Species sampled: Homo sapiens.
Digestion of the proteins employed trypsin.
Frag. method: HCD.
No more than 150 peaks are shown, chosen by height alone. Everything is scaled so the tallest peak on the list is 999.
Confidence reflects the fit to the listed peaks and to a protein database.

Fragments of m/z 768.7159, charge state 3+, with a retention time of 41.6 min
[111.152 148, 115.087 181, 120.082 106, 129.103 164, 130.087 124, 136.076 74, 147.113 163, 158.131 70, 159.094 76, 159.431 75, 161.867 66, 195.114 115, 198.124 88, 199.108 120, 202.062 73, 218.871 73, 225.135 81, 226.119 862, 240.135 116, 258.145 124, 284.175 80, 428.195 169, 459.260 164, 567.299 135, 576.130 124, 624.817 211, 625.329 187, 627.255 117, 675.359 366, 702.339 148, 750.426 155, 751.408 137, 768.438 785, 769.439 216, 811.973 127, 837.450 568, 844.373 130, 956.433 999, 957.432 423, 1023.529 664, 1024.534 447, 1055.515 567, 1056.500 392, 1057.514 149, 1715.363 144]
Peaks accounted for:
147.113: y1+ +K
750.426: y6+
837.450: y7+ +S
1023.529: y8+ +W
624.817: y10++ +PQ
1056.500: b9+
129.103: y1-H2O+
130.087: y1-NH3+
258.145: y2-NH3+
567.299: y9-H2O++
240.135: b4-H2O++
120.082: F immonium
159.094: W immonium
1024.534: y8+ isotope
Hits: {"[Acetyl]-TPQKEESDVPQWSSQFLQK": "90%"}
Precursor mass error: +8.2 ppm | Bond coverage: 5 of 18 | Taxon: Homo sapiens | Order taken from the database: T1-V9, P10-Q11, S14-Q18